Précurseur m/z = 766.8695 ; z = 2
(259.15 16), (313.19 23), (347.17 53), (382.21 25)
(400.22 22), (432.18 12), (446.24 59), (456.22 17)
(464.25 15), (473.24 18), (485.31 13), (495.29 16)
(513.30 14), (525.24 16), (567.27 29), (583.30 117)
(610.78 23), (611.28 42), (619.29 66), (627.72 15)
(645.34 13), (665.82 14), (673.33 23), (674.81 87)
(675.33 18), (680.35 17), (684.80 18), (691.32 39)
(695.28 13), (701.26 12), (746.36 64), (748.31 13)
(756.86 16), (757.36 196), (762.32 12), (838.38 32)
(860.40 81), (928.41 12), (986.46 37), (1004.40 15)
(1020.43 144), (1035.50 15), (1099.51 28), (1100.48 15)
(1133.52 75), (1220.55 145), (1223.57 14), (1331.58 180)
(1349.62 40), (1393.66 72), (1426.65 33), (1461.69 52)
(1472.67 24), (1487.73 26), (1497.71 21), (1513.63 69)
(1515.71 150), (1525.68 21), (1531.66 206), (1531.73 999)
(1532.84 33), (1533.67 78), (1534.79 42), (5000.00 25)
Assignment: AIQSLC[Carbamidomethyl]NYHVDGR
Probability correct: 0.99
Also possible: -
Modifications: carbamidomethylation on C6
Molecular formula: C64H101N21O21S
Calculated mass: 1531.7202 Da
Explained intensity: 32%
Bonds covered: 10 of 12
Peak labels: y3 = 347.17; y4 = 446.24; y5 = 583.30; y6 = 746.36; y7 = 860.40; y8 = 1020.43; y9 = 1133.52; y10 = 1220.55; y10++ = 610.78; y11++ = 674.81; y12 = 1461.69; b3 = 313.19; b4 = 400.22; b5 = 513.30; b6 = 673.33; y11-NH3 = 1331.58; b4-H2O = 382.21; b5-H2O = 495.29; a5 = 485.31; a6 = 645.34

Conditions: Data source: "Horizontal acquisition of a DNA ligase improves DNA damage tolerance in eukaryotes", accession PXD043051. Sample organism: Adineta vaga. Recorded for this sample: material: whole animal soluble protein extract. Protein cleavage by trypsin. Acquisition instrument: timsTOF Pro.